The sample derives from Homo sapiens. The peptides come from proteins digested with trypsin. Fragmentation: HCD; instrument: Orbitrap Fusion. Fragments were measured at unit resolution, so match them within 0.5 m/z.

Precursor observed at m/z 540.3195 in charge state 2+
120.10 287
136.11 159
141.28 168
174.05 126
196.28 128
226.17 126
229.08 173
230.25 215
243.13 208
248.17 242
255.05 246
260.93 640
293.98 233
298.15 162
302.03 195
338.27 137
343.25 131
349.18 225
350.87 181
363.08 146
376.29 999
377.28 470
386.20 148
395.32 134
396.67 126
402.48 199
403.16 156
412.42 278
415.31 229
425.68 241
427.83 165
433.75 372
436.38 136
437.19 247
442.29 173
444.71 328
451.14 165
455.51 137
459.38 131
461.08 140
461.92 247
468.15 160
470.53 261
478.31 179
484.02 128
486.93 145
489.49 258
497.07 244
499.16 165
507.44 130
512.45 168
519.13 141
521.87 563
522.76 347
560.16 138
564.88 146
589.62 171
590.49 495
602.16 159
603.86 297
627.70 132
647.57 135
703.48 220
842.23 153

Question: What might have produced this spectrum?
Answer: (+229.16)-M(+15.99)VGGGGK(+229.16)
Posterior probability: 0.95

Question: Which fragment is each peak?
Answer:
349.18: a1
376.29: y1
415.31: y2-H2O
590.49: b4
647.57: b5
703.48: y6

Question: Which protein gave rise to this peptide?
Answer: Histone PARylation factor 1 (HPF1, Q9NWY4), residues 1 to 7.

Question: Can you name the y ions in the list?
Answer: y1 and y6.

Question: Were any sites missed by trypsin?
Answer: It has none.